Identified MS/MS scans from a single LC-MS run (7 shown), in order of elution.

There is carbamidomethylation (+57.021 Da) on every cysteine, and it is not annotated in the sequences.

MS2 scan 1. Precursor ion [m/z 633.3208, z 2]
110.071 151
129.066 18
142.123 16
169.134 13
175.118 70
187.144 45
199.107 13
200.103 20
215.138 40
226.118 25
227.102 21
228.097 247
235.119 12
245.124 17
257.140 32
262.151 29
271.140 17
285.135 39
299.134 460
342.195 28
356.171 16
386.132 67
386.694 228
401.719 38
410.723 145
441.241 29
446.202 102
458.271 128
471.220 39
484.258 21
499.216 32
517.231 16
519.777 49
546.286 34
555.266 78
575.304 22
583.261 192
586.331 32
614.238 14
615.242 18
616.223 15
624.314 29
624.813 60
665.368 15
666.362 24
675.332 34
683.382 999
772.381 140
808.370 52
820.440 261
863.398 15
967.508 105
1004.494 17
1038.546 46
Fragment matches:
- 175.12: y1 +R
- 262.15: y2 +S
- 458.27: y4 +PV
- 586.33: y5 +Q
- 683.38: y6 +P
- 342.20: y6^2
- 820.44: y7 +H
- 410.72: y7^2
- 967.51: y8 +F
- 484.26: y8^2
- 1038.55: y9 +A
- 519.78: y9^2
- 228.10: b2 +[+42.0106]-GQ
- 299.13: b3 +A
- 446.20: b4 +F
- 583.26: b5 +H
- 808.37: b7 +PQ
- 1004.49: b9 +PV
- 245.12: y2-17
- 441.24: y4-17
- 665.37: y6-18
- 401.72: y7-18^2
- 200.10: a2
- 271.14: a3
- 555.27: a5
- 624.31: precursor-18^2
- 624.81: precursor-17^2
- 226.12: internal-PQ
- 235.12: internal-HP
- 257.14: internal-FH-28
- 285.14: internal-FH
- 356.17: internal-AFH
- 110.07: H immonium
Top hit: [+42.0106]-GQAFHPQPVSR
ID confidence: 0.99
Modified residues: acetylation on the N-terminus | Share of listed intensity explained: 80%

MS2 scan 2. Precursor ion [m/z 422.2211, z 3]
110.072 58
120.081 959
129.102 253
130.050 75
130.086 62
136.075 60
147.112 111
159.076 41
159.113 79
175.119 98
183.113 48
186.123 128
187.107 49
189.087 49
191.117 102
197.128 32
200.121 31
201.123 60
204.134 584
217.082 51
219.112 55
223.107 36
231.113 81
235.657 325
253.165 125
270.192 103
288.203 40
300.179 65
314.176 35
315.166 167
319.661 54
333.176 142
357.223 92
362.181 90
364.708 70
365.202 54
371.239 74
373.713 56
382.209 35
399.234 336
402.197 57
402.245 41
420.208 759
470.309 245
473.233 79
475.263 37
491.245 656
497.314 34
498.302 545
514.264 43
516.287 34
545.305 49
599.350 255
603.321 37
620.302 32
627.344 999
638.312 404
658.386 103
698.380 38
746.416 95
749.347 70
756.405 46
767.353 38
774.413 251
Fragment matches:
- 147.11: y1 +K
- 204.13: y2 +G
- 333.18: y3 +E
- 420.21: y4 +S
- 491.25: y5 +A
- 638.31: y6 +F
- 319.66: y6^2
- 767.35: y7 +E
- 270.19: b2 +LR
- 399.23: b3 +E
- 200.12: b3^2
- 498.30: b4 +V
- 627.34: b5 +E
- 314.18: b5^2
- 774.41: b6 +F
- 129.10: y1-18
- 130.09: y1-17
- 186.12: y2-18
- 187.11: y2-17
- 315.17: y3-18
- 402.20: y4-18
- 473.23: y5-18
- 620.30: y6-18
- 749.35: y7-18
- 253.17: b2-17
- 382.21: b3-17
- 191.12: b3-18^2
- 756.41: b6-18
- 371.24: a3
- 470.31: a4
- 599.35: a5
- 746.42: a6
- 159.08: internal-AS
- 189.09: internal-SE-28
- 217.08: internal-SE
- 219.11: internal-FA
- 514.26: internal-REVE
- 120.08: F immonium
Top hit: LREVEFASEGK
ID confidence: 0.99
Modified residues: none | Share of listed intensity explained: 82%

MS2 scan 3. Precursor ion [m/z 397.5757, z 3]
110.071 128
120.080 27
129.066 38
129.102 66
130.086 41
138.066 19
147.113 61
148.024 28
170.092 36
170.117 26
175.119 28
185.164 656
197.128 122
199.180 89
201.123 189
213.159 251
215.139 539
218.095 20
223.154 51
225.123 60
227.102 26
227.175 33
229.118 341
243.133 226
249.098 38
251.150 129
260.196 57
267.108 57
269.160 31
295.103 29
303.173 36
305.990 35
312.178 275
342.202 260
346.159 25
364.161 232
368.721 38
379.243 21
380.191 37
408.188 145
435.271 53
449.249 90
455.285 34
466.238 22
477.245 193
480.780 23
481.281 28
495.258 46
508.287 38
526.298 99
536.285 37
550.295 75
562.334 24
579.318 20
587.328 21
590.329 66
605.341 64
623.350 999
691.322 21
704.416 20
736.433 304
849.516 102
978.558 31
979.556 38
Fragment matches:
- 147.11: y1 +K
- 260.20: y2 +L
- 526.30: y4 +EH
- 623.35: y5 +P
- 312.18: y5^2
- 736.43: y6 +L
- 368.72: y6^2
- 849.52: y7 +I
- 978.56: y8 +E
- 213.16: b2 +IV
- 342.20: b3 +E
- 455.29: b4 +I
- 129.10: y1-18
- 130.09: y1-17
- 379.24: y3-18
- 508.29: y4-18
- 605.34: y5-18
- 303.17: y5-18^2
- 480.78: y8-18^2
- 185.16: a2
- 199.18: internal-IL-28
- 201.12: internal-VE-28
- 215.14: internal-EI-28
- 223.15: internal-HL-28
- 225.12: internal-EI-18
- 227.10: internal-PE
- 227.18: internal-IL
- 229.12: internal-VE
- 243.13: internal-EI
- 249.10: internal-EH-18
- 251.15: internal-HL
- 267.11: internal-EH
- 364.16: internal-PEH
- 380.19: internal-EHL
- 477.25: internal-LPEH
- 110.07: H immonium
- 979.56: y8 13C
Top hit: IVEILPEHLK
ID confidence: 0.99
Modified residues: none | Share of listed intensity explained: 84%

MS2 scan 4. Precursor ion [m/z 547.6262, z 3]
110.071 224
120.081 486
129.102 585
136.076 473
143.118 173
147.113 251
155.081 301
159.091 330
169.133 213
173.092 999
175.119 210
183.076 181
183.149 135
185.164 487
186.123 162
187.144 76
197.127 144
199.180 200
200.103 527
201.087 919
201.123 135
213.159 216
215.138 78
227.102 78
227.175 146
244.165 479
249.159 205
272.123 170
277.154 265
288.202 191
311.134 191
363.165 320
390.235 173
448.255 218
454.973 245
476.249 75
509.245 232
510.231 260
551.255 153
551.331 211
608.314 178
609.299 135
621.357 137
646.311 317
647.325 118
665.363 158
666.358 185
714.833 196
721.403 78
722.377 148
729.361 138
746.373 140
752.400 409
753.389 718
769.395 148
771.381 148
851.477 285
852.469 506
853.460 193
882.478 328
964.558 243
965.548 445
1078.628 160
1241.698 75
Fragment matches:
- 147.11: y1 +K
- 244.17: y2 +P
- 551.33: y5 +GHL
- 666.36: y6 +N[+0.9840]
- 753.39: y7 +S
- 852.47: y8 +V
- 965.55: y9 +L
- 1078.63: y10 +L
- 1241.70: y11 +Y
- 621.36: y11^2
- 201.09: b2 +AE
- 272.12: b3 +A
- 129.10: y1-18
- 183.08: b2-18
- 173.09: a2
- 363.17: internal-AQY
- 476.25: internal-AQYL
- 110.07: H immonium
- 136.08: Y immonium
Top hit: AEAQYLLVSN[+0.9840]GHLPK
ID confidence: 0.99
Modified residues: deamidation on N10 | Share of listed intensity explained: 43%

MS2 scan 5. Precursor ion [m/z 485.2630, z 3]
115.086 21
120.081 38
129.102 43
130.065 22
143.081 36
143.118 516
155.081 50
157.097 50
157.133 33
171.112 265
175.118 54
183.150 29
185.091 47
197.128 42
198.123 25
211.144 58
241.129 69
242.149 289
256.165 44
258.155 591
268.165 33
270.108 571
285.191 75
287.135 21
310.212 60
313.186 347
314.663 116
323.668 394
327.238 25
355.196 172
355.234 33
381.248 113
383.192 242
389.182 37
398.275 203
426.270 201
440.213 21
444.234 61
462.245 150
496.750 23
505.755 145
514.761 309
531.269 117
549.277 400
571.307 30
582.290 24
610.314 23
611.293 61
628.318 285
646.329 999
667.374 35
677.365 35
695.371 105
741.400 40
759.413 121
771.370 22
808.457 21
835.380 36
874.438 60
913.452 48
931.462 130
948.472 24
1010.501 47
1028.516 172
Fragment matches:
- 175.12: y1 +R
- 462.25: y3 +WT
- 549.28: y4 +S
- 646.33: y5 +P
- 323.67: y5^2
- 759.41: y6 +L
- 874.44: y7 +D
- 931.46: y8 +G
- 1028.52: y9 +P
- 514.76: y9^2
- 571.31: y10^2 +L
- 171.11: b2 +GL
- 242.15: b3 +A
- 313.19: b4 +A
- 426.27: b5 +L
- 695.37: b8 +PGD
- 808.46: b9 +L
- 258.16: y2-18
- 444.23: y3-18
- 531.27: y4-18
- 628.32: y5-18
- 314.66: y5-18^2
- 741.40: y6-18
- 913.45: y8-18
- 1010.50: y9-18
- 505.76: y9-18^2
- 677.37: b8-18
- 143.12: a2
- 285.19: a4
- 398.28: a5
- 667.37: a8
- 115.09: internal-AA-28
- 143.08: internal-AA
- 155.08: internal-PG
- 157.10: internal-PS-28
- 183.15: internal-LP-28
- 185.09: internal-PS
- 211.14: internal-LP
- 256.17: internal-LAA
- 268.17: internal-LPG
- 270.11: internal-PGD
- 383.19: internal-LPGD
Top hit: GLAALPGDLPSWTR
ID confidence: 0.99
Modified residues: none | Share of listed intensity explained: 89%

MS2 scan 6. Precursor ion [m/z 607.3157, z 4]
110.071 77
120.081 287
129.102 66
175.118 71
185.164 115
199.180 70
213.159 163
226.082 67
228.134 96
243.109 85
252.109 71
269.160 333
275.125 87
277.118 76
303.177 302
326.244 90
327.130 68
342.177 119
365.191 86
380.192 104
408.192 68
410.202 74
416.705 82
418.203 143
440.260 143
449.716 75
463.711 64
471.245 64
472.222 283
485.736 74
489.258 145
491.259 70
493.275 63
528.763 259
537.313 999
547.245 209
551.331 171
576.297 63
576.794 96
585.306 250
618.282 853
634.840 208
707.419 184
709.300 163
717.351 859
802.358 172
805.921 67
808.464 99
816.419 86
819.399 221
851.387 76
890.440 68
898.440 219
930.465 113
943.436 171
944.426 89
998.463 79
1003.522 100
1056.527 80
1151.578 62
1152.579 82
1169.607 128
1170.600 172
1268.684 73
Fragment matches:
- 175.12: y1 +R
- 303.18: y3 +AG
- 418.20: y4 +D
- 547.25: y5 +E
- 618.28: y6 +A
- 717.35: y7 +V
- 816.42: y8 +V
- 930.47: y9 +N
- 275.13: b2 +HH
- 489.26: b4 +LT
- 408.19: b7^2 +PDN
- 943.44: b8 +Q
- 472.22: b8^2
- 1056.53: b9 +L
- 528.76: b9^2
- 1169.61: b10 +L
- 585.31: b10^2
- 1268.68: b11 +V
- 634.84: b11^2
- 805.92: b14^2 +VQ[+0.9840]N
- 471.25: b4-18
- 463.71: b8-17^2
- 1152.58: b10-17
- 576.30: b10-18^2
- 576.79: b10-17^2
- 185.16: internal-LV-28
- 213.16: internal-LV
- 243.11: internal-NQ
- 326.24: internal-LLV
- 327.13: internal-PDN
- 110.07: H immonium
Top hit: HHLTPDNQLLVVQ[+0.9840]NVVAEDAGR
ID confidence: 0.90
Alternatives: HHLTPDNQLLVVQN[+0.9840]VVAEDAGR (0.05)
Same sequence; the site is what is uncertain.
Modified residues: deamidation on Q13 | Share of listed intensity explained: 53%

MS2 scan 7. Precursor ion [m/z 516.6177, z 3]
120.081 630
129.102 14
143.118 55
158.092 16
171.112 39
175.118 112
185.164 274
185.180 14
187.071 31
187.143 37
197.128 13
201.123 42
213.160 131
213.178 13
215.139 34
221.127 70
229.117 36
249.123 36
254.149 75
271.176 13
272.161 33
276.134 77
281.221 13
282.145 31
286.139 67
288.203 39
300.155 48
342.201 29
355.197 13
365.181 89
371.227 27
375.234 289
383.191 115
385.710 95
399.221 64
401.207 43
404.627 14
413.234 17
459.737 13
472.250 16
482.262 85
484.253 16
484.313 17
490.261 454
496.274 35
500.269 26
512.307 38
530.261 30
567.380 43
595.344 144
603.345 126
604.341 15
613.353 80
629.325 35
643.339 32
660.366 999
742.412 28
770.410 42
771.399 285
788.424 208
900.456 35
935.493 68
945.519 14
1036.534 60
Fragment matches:
- 175.12: y1 +R
- 288.20: y2 +L
- 375.23: y3 +S
- 490.26: y4 +D
- 603.35: y5 +L
- 660.37: y6 +G
- 788.42: y7 +Q
- 935.49: y8 +F
- 1036.53: y9 +T
- 213.16: b2 +IV
- 342.20: b3 +E
- 399.22: b4 +G
- 512.31: b5 +L
- 613.35: b6 +T
- 158.09: y1-17
- 271.18: y2-17
- 472.25: y4-18
- 643.34: y6-17
- 770.41: y7-18
- 771.40: y7-17
- 385.71: y7-18^2
- 459.74: y8-17^2
- 595.34: b6-18
- 742.41: b7-18
- 185.16: a2
- 371.23: a4
- 484.31: a5
- 143.12: internal-GL-28
- 171.11: internal-GL
- 187.07: internal-EG
- 187.14: internal-LT-28
- 197.13: internal-LT-18
- 201.12: internal-SL
- 215.14: internal-LT
- 221.13: internal-TF-28
- 229.12: internal-VE
- 249.12: internal-TF
- 254.15: internal-GLT-18
- 272.16: internal-GLT
- 276.13: internal-FQ
- 282.15: internal-EGL-18
- 286.14: internal-VEG
- 300.16: internal-EGL
- 120.08: F immonium
Top hit: IVEGLTFQGLDSLR
ID confidence: 0.99
Modified residues: none | Share of listed intensity explained: 88%

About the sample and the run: Derived from Homo sapiens. Proteins were cut into peptides with trypsin. Spectra were acquired by HCD fragmentation.